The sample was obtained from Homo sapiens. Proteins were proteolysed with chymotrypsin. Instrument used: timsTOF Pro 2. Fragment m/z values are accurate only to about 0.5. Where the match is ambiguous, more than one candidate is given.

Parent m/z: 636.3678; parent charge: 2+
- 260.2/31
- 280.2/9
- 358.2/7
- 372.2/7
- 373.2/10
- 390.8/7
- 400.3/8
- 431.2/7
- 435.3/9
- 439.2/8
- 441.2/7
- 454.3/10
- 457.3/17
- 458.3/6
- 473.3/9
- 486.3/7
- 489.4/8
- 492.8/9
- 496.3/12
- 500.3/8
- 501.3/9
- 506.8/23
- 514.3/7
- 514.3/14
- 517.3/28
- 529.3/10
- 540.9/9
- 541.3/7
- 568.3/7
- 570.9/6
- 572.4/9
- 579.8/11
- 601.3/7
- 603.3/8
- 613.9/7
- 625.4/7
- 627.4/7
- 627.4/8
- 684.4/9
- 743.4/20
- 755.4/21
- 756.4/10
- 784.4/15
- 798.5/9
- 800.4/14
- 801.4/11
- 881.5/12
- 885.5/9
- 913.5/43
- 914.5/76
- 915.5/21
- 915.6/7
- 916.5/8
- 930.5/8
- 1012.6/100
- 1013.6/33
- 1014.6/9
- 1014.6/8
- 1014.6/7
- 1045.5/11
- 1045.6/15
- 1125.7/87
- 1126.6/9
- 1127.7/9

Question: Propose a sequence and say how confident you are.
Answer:
1. KALGFPEGLVIQ, 0.99

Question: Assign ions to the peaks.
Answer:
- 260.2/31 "y2"
- 280.2/9 "none"
- 358.2/7 "none"
- 372.2/7 "b7^2"
- 373.2/10 "none"
- 390.8/7 "none"
- 400.3/8 "none"
- 431.2/7 "none"
- 435.3/9 "none"
- 439.2/8 "none"
- 441.2/7 "none"
- 454.3/10 "y4-H2O"
- 457.3/17 "b9^2"
- 458.3/6 "none"
- 473.3/9 "none"
- 486.3/7 "none"
- 489.4/8 "a5"
- 492.8/9 "none"
- 496.3/12 "none"
- 500.3/8 "b5-NH3"
- 501.3/9 "none"
- 506.8/23 "b10^2"
- 514.3/7 "none"
- 514.3/14 "none"
- 517.3/28 "b5"
- 529.3/10 "y5"
- 540.9/9 "none"
- 541.3/7 "none"
- 568.3/7 "none"
- 570.9/6 "none"
- 572.4/9 "none"
- 579.8/11 "none"
- 601.3/7 "none"
- 603.3/8 "none"
- 613.9/7 "none"
- 625.4/7 "none"
- 627.4/7 "none"
- 627.4/8 "precursor-H2O^2"
- 684.4/9 "none"
- 743.4/20 "b7"
- 755.4/21 "y7"
- 756.4/10 "y7 13C"
- 784.4/15 "none"
- 798.5/9 "none"
- 800.4/14 "b8"
- 801.4/11 "none"
- 881.5/12 "none"
- 885.5/9 "y8-NH3 or a9"
- 913.5/43 "b9"
- 914.5/76 "none"
- 915.5/21 "none"
- 915.6/7 "none"
- 916.5/8 "none"
- 930.5/8 "none"
- 1012.6/100 "b10"
- 1013.6/33 "b10 13C"
- 1014.6/9 "none"
- 1014.6/8 "none"
- 1014.6/7 "none"
- 1045.5/11 "none"
- 1045.6/15 "none"
- 1125.7/87 "b11"
- 1126.6/9 "none"
- 1127.7/9 "none"

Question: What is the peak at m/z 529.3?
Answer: m/z 529.3, ion y5, the last 5 residues (GLVIQ), charge 1+.

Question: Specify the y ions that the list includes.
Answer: y2, y5 and y7.

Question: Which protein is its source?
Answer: UV excision repair protein RAD23 homolog B (RAD23B, P54727), residues 374 to 385.

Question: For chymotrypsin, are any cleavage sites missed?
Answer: Missed sites: 2, after L3 and L9.